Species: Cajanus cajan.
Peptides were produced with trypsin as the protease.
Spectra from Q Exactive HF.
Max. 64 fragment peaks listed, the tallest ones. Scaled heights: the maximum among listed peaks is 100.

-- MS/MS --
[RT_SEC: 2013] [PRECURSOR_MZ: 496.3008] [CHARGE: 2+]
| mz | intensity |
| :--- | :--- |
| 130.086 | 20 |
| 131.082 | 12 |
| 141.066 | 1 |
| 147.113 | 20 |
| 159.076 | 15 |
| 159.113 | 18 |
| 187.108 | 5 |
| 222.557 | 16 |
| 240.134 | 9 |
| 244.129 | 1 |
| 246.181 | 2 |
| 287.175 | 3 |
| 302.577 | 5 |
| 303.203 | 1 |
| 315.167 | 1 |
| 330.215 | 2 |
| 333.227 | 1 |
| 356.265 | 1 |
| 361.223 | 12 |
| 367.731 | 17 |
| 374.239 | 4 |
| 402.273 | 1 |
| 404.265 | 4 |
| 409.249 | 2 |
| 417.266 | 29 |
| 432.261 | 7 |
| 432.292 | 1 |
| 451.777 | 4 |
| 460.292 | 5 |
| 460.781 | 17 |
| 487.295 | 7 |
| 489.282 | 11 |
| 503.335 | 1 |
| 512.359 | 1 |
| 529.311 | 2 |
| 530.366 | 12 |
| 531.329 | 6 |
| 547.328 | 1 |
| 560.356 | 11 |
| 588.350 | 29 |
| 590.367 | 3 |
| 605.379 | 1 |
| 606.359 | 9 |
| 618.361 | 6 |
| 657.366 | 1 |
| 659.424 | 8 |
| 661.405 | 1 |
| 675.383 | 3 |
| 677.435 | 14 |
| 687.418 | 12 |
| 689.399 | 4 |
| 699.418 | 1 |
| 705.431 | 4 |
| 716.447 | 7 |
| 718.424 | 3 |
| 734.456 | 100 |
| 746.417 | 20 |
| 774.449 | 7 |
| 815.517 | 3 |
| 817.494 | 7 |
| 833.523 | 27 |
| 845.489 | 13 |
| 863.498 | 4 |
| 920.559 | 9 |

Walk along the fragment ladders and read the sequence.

The precursor ion at m/z 496.3008 carries charge 2+, so its neutral mass is 990.587 Da.

y ladder, read from the C-terminal end, beginning with water plus a proton (19.018):
y1 147.113: +128.095 = K
y2 246.181: +99.068 = V
y3 303.203: +57.022 = G
y4 402.273: +99.070 = V
y5 530.366: +128.093 = K
y6 677.435: +147.069 = F
y7 734.456: +57.021 = G
y8 833.523: +99.067 = V
y9 920.559: +87.036 = S
Beyond the last y ion, up to the whole peptide (MH+): 71.04 = A

Beginning at a proton (1.007), read the b ions from the N-terminus:
b2 159.076: +158.069 = a gap that fits A + S, or G + T (order open)
b(n) 315.167: +156.091 = a gap that fits R, or G + V (order open)
b(n) 689.399: +374.232 = an open gap
b(n) 746.417: +57.018 = G
b(n) 845.489: +99.072 = V
From the last b ion to the whole peptide (MH+, less water): 128.09 = K

Matched peptide: ASVGFKVGVK. Calculated mass: 990.586 Da.

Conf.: 99%
Assignments: 130.086 (y1-17); 131.082 (a2); 141.066 (b2-18); 147.113 (y1); 159.076 (b2); 159.113 (int SV-28); 187.108 (int SV); 240.134 (b3-18); 244.129 (int SVG); 246.181 (y2); 303.203 (y3); 315.167 (b4); 367.731 (y7^2); 402.273 (y4); 417.266 (y8^2); 432.261 (int VGFK); 451.777 (y9-18^2); 460.781 (y9^2); 487.295 (prec-18^2); 530.366 (y5); 661.405 (a7); 677.435 (y6); 689.399 (b7); 718.424 (a8); 734.456 (y7); 746.417 (b8); 817.494 (a9); 833.523 (y8); 845.489 (b9); 920.559 (y9)